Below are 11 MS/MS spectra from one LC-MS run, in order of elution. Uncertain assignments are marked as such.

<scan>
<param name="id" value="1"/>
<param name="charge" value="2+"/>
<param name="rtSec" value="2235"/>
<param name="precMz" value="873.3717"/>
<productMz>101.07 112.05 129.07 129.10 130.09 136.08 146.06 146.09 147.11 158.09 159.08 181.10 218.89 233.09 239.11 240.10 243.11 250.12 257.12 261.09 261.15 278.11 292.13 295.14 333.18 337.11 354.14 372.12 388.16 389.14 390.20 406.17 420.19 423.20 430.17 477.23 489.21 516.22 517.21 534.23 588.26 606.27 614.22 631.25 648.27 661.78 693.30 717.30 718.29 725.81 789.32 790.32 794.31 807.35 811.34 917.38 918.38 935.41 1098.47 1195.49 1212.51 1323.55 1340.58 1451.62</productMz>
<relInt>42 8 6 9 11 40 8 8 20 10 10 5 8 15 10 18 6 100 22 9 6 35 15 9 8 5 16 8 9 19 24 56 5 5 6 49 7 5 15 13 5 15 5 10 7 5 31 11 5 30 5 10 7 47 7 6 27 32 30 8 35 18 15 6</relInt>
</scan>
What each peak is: 147.11 is y1+, 333.18 is y2+, 390.20 is y3+, 477.23 is y4+, 606.27 is y5+, 693.30 is y6+, 807.35 is y7+, 935.41 is y8+, 1098.47 is y9+, 1212.51 is y10+, 1340.58 is y11+, 278.11 is b2+, 406.17 is b3+, 534.23 is b4+, 648.27 is b5+, 811.34 is b6+, 129.10 is y1-H2O+, 130.09 is y1-NH3+, 588.26 is y5-H2O+, 790.32 is y7-NH3+, 918.38 is y8-NH3+, 1195.49 is y10-NH3+, 1323.55 is y11-NH3+, 661.78 is y11-H2O++, 725.81 is y12-H2O++, 261.09 is b2-NH3+, 388.16 is b3-H2O+, 389.14 is b3-NH3+, 516.22 is b4-H2O+, 517.21 is b4-NH3+, 631.25 is b5-NH3+, 794.31 is b6-NH3+, 250.12 is a2+, 243.11 is internal-QN, 257.12 is internal-QQ, 292.13 is internal-YQ, 420.19 is internal-YQQ, 101.07 is imm(Q), 136.08 is imm(Y)
Interpretation: NYQQNYQNSESGE(+57.02)K (90%)
Formula: C71H104N22O30; Protein: Y-box-binding protein 1 (YBX1, P67809); Protein's organism: Homo sapiens; Residues whose order the peaks leave open: N1-Y2

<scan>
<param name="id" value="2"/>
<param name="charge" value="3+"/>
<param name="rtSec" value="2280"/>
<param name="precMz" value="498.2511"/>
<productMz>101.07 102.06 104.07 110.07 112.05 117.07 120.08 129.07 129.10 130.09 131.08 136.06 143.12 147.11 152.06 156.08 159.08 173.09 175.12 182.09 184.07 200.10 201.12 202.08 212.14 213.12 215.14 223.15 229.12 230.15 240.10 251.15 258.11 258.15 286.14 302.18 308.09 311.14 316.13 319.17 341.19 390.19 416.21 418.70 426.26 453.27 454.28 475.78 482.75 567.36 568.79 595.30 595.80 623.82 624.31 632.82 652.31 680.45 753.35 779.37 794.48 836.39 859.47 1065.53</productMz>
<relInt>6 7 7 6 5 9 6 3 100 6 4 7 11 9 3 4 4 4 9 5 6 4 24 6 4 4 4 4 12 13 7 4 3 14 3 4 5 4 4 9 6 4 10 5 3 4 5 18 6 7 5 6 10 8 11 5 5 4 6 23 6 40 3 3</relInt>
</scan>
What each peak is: 175.12 is y1+, 319.17 is y3+, 652.31 is y5+, 836.39 is y7+, 418.70 is y7++, 482.75 is y8++, 1065.53 is y9+, 568.79 is y10++, 632.82 is y11++, 229.12 is b2+, 623.82 is y11-H2O++, 624.31 is y11-NH3++, 201.12 is a2+, 101.07 is imm(Q), 102.06 is imm(E), 120.08 is imm(F)
Interpretation: VEQATKPSFE(+57.02)SGR (75%)

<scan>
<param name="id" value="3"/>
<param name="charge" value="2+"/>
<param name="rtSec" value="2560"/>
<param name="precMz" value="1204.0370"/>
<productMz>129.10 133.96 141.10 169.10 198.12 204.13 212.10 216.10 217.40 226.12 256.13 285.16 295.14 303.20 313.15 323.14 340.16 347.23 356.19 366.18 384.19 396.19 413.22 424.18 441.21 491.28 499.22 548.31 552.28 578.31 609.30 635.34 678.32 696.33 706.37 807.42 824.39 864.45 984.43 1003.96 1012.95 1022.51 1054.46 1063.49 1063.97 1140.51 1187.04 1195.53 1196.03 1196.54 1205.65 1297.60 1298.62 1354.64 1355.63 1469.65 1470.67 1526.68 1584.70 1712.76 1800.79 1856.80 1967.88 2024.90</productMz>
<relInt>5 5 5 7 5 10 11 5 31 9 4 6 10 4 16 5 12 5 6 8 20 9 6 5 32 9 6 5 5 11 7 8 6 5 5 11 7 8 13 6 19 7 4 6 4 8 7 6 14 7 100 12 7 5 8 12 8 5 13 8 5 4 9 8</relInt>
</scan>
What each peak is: 347.23 is y3+, 491.28 is y5+, 578.31 is y6+, 706.37 is y7+, 807.42 is y8+, 1022.51 is y10+, 1297.60 is y13+, 1469.65 is y15+, 226.12 is b2+, 340.16 is b3+, 441.21 is b4+, 609.30 is b6+, 696.33 is b7+, 824.39 is b9+, 129.10 is y1-H2O+, 323.14 is b3-NH3+, 424.18 is b4-NH3+, 678.32 is b7-H2O+, 198.12 is a2+, 413.22 is a4+, 1195.53 is precursor-NH3++, 216.10 is internal-ASG, 256.13 is internal-PAS, 295.14 is internal-PNT-H2O, 313.15 is internal-PNT, 384.19 is internal-NTPA, 1196.03 is precursor-NH3++ iso1
Interpretation: (+57.02)-APNTPASGANGDGSMSQTQSGSTVK (75%)

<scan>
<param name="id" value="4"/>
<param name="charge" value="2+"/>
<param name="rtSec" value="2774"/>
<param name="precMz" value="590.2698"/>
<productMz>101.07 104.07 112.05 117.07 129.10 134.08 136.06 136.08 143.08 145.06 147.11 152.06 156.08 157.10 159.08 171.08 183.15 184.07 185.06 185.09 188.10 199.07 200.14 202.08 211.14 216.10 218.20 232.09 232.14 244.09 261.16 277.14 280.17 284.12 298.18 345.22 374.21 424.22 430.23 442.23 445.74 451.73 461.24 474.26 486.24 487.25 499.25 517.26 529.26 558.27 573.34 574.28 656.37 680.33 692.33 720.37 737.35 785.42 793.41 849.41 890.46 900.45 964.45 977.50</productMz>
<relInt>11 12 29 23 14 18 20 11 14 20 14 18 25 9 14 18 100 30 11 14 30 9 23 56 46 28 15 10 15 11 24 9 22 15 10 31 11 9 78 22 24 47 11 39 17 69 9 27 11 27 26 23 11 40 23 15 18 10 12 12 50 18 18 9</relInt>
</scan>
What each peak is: no assignments
Interpretation: unidentified

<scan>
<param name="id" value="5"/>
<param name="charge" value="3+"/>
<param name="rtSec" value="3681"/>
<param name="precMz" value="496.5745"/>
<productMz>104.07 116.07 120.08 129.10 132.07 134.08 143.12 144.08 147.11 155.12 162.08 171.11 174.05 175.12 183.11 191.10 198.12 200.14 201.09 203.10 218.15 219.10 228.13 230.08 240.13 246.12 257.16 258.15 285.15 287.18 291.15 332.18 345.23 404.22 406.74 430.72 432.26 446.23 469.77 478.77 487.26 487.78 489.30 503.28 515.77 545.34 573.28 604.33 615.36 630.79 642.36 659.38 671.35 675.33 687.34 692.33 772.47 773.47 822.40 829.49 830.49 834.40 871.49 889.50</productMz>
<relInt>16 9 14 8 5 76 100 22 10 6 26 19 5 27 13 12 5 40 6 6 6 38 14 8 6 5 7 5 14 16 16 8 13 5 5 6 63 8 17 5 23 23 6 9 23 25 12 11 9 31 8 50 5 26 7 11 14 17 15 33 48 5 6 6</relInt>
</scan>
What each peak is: 175.12 is y1+, 287.18 is y4++, 430.72 is y6++, 515.77 is y8++, 573.28 is y9++, 630.79 is y10++, 687.34 is y11++, 228.13 is b2+, 671.35 is y5-NH3+, 200.14 is a2+
Interpretation: NLDDGID(+57.02)DERLR (55%); NLDDGIDD(+57.02)ERLR (15%)
Localization is not certain.

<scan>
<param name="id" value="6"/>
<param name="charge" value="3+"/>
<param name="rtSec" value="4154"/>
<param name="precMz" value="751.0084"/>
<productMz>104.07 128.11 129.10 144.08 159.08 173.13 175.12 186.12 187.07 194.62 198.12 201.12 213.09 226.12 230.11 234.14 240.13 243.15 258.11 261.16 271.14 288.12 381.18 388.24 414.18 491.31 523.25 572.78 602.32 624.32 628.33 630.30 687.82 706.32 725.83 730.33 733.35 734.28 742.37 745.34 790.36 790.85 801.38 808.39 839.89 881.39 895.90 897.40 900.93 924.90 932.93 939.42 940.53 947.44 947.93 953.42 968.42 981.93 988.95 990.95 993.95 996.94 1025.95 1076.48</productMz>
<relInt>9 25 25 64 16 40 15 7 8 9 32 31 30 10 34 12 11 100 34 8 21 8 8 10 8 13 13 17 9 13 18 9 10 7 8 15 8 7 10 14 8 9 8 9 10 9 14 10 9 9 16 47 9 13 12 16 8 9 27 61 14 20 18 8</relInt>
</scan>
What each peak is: 234.14 is y2+, 381.18 is y3+, 523.25 is y5+, 808.39 is y8+, 725.83 is y13++, 790.36 is y14++, 839.89 is y15++, 897.40 is y16++, 932.93 is y17++, 1025.95 is y19++, 1076.48 is y20++, 201.12 is b2+, 129.10 is y1-H2O+, 900.93 is y17-CH4SO++, 993.95 is y19-CH4SO++, 240.13 is b3-H2O+, 173.13 is a2+, 745.34 is precursor-NH3+++, 258.11 is internal-GEA, 288.12 is internal-TGE, 790.85 is y14++ iso1
Interpretation: VTGEADVEFATH(+57.02)EDAVAAM(+15.99)SK (55%); VTGEADVEFATHE(+57.02)DAVAAM(+15.99)SK (20%)
Localization is not certain.

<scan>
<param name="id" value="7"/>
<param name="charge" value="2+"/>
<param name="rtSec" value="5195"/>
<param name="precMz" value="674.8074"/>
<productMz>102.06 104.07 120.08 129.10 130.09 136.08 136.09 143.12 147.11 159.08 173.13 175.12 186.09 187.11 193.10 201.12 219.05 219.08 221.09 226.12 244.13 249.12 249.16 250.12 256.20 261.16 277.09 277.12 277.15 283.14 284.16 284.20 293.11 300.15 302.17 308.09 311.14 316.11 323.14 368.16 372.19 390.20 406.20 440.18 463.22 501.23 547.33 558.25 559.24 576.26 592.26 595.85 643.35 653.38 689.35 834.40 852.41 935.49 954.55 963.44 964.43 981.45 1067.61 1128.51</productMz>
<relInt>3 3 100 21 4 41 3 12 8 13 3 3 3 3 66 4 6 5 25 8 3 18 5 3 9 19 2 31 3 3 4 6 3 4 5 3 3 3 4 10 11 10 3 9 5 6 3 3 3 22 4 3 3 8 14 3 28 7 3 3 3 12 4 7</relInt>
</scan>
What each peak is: 147.11 is y1+, 261.16 is y2+, 390.20 is y3+, 576.26 is y4+, 689.35 is y5+, 852.41 is y6+, 981.45 is y7+, 1128.51 is y8+, 221.09 is b2+, 368.16 is b3+, 129.10 is y1-H2O+, 130.09 is y1-NH3+, 244.13 is y2-NH3+, 372.19 is y3-H2O+, 558.25 is y4-H2O+, 559.24 is y4-NH3+, 834.40 is y6-H2O+, 963.44 is y7-H2O+, 964.43 is y7-NH3+, 193.10 is a2+, 249.12 is internal-FE-CO, 277.12 is internal-FE, 283.14 is internal-YF-CO, 293.11 is internal-EY, 300.15 is internal-IE(+57.02), 311.14 is internal-YF, 316.11 is internal-E(+57.02)E, 406.20 is internal-EYI, 440.18 is internal-YFE, 463.22 is internal-YIE(+57.02), 592.26 is internal-EYIE(+57.02), 102.06 is imm(E), 120.08 is imm(F), 136.08 is imm(Y)
Interpretation: GYFEYIE(+57.02)ENK (75%)

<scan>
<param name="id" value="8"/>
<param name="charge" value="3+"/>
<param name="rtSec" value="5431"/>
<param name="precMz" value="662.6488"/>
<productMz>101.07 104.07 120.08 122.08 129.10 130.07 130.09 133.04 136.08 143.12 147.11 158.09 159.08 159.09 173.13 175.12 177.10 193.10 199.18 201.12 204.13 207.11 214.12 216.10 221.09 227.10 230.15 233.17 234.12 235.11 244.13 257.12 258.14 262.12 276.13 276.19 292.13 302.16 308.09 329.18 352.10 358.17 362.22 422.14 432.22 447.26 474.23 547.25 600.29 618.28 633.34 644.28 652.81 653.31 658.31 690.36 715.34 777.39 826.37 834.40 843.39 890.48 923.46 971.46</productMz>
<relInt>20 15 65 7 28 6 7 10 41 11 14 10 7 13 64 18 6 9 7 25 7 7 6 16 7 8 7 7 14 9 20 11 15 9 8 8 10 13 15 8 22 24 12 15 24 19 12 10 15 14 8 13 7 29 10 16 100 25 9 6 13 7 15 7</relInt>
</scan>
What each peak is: 175.12 is y1+, 432.22 is y3+, 547.25 is y4+, 618.28 is y5+, 715.34 is y6+, 358.17 is y6++, 843.39 is y7+, 971.46 is y8+, 201.12 is b2+, 258.14 is b3+, 158.09 is y1-NH3+, 826.37 is y7-NH3+, 474.23 is b5-H2O+, 173.13 is a2+, 230.15 is a3+, 193.10 is internal-GY-CO, 207.11 is internal-YA-CO, 214.12 is internal-VN, 221.09 is internal-GY, 234.12 is internal-NF-CO, 235.11 is internal-YA, 257.12 is internal-QQ, 262.12 is internal-NF, 276.13 is internal-FQ, 292.13 is internal-GYA, 101.07 is imm(Q), 120.08 is imm(F), 136.08 is imm(Y)
Interpretation: SLGYAYVNFQQPADAE(+57.02)R (70%)

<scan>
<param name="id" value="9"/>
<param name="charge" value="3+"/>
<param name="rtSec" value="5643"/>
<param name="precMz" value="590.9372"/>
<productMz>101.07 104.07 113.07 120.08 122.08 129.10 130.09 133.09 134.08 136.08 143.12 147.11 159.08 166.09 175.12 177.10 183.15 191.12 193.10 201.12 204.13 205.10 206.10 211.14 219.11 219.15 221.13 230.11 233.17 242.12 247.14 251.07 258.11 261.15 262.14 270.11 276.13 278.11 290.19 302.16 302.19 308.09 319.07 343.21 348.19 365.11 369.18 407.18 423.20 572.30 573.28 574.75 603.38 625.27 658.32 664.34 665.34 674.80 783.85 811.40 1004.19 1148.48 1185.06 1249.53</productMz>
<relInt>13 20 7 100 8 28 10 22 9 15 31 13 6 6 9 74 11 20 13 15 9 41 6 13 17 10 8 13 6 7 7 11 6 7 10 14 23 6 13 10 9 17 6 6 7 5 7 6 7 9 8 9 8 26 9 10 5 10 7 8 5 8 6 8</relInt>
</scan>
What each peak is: 147.11 is y1+, 262.14 is y2+, 1148.48 is y9+, 574.75 is y9++, 1249.53 is y10+, 625.27 is y10++, 674.80 is y11++, 783.85 is y13++, 205.10 is b2+, 276.13 is b3+, 423.20 is b4+, 129.10 is y1-H2O+, 130.09 is y1-NH3+, 177.10 is a2+, 348.19 is internal-FVT, 120.08 is imm(F)
Interpretation: GFAFVTFDDH(+57.02)DTVDK (45%); GFAFVTFDDHD(+57.02)TVDK (10%); GFAFVTFDD(+57.02)HDTVDK (10%); GFAFVTFD(+57.02)DHDTVDK (10%)
Localization is not certain.

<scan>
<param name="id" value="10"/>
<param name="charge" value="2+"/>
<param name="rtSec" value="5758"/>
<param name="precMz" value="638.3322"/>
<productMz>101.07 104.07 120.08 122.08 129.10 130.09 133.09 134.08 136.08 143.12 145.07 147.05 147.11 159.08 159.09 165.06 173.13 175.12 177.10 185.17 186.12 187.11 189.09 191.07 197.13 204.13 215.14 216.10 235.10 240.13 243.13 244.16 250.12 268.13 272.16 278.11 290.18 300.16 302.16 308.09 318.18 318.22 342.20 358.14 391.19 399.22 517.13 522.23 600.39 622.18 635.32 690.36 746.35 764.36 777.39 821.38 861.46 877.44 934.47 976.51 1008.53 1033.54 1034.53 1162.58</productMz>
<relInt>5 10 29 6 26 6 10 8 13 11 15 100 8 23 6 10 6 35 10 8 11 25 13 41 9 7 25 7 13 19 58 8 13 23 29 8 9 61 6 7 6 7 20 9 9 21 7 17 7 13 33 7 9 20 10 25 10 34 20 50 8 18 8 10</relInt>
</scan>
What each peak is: 175.12 is y1+, 391.19 is y3+, 522.23 is y4+, 635.32 is y5+, 764.36 is y6+, 877.44 is y7+, 976.51 is y8+, 1162.58 is y9+, 300.16 is b2+, 399.22 is b3+, 746.35 is y6-H2O+, 272.16 is a2+, 342.20 is internal-VIE
Interpretation: IE(+57.02)VIEIMTDR (65%); (+57.02)-IEVIEIMTDR (10%)
Localization is not certain.

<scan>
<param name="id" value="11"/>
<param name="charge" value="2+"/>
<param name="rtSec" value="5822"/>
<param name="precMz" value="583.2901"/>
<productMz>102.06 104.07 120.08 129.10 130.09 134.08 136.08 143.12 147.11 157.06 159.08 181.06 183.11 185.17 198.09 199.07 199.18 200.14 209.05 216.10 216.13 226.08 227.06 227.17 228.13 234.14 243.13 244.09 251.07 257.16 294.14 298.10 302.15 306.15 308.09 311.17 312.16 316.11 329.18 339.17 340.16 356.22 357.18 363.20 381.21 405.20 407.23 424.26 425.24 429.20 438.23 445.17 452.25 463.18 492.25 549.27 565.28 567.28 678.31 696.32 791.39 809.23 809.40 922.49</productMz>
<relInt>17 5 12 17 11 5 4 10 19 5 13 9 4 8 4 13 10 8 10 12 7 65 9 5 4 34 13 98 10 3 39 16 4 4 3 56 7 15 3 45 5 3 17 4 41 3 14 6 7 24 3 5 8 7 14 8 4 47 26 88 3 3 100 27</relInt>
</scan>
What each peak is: 147.11 is y1+, 234.14 is y2+, 381.21 is y3+, 567.28 is y4+, 696.32 is y5+, 809.40 is y6+, 405.20 is y6++, 922.49 is y7+, 244.09 is b2+, 357.18 is b3+, 129.10 is y1-H2O+, 130.09 is y1-NH3+, 216.13 is y2-H2O+, 363.20 is y3-H2O+, 549.27 is y4-H2O+, 678.31 is y5-H2O+, 791.39 is y6-H2O+, 226.08 is b2-H2O+, 227.06 is b2-NH3+, 339.17 is b3-H2O+, 452.25 is b4-H2O+, 102.06 is a1+, 216.10 is a2+, 329.18 is a3+, 199.18 is internal-IL-CO, 200.14 is internal-NI-CO, 227.17 is internal-IL, 228.13 is internal-NI, 243.13 is internal-LE, 298.10 is internal-EE(+57.02)-H2O, 316.11 is internal-EE(+57.02), 356.22 is internal-ILE, 429.20 is internal-LEE(+57.02), 445.17 is internal-EE(+57.02)F-H2O, 463.18 is internal-EE(+57.02)F, 120.08 is imm(F)
Interpretation: ENILEE(+57.02)FSK (75%)

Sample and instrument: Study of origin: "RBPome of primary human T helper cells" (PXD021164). The biological material was derived from Homo sapiens. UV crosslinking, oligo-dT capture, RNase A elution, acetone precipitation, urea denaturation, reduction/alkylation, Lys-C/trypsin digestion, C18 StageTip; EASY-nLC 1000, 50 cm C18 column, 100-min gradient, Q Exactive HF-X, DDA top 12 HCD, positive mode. Conditions of this sample: material: CD4+ T helper cells (TH0 culture); treatment: UV crosslinking; extract: oligo-dT RNA interactome capture eluate, RNase treated. enzyme=trypsin. Ion dissociation was performed by HCD.